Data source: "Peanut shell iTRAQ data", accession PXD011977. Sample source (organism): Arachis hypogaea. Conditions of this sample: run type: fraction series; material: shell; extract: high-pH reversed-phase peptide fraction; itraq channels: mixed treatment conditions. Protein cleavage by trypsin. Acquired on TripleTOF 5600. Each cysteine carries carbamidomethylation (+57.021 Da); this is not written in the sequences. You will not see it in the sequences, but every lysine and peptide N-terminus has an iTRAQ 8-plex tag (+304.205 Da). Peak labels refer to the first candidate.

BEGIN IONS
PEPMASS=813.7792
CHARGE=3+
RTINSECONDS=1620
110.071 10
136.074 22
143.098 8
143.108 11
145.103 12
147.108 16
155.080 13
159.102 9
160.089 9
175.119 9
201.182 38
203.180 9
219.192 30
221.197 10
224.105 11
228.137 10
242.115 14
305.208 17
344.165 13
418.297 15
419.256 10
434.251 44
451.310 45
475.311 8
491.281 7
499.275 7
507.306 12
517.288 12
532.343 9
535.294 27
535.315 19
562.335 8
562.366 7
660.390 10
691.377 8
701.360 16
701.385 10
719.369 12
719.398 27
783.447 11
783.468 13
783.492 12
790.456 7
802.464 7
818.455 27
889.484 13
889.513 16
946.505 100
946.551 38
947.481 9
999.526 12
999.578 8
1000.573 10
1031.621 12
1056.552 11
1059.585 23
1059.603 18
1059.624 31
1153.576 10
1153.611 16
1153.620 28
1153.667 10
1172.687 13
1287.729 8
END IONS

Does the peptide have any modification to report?
No, none to report.

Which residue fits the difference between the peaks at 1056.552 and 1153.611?
The spacing of 97.059 matches proline (P), whose residue mass is 97.053.

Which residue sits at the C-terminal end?
K, lysine.

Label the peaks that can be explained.
451.310 = y1 +K, 783.468 = y4 +GFQ, 999.526 = y6 +SE, 1056.552 = y7 +G, 1153.611 = y8 +P, 434.251 = b1 +E, 535.294 = b2 +T, 719.398 = b4 +PS, 818.455 = b5 +V, 889.484 = b6 +A, 946.505 = b7 +G, 1059.603 = b8 +I, 1172.687 = b9 +I, 562.335 = y2-NH3, 517.288 = b2-H2O, 701.385 = b4-H2O, 507.306 = a2, 790.456 = a5, 305.208 = tag ion

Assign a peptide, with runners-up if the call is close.
ETPSVAGIINPGSEGFQK
Certainty: confident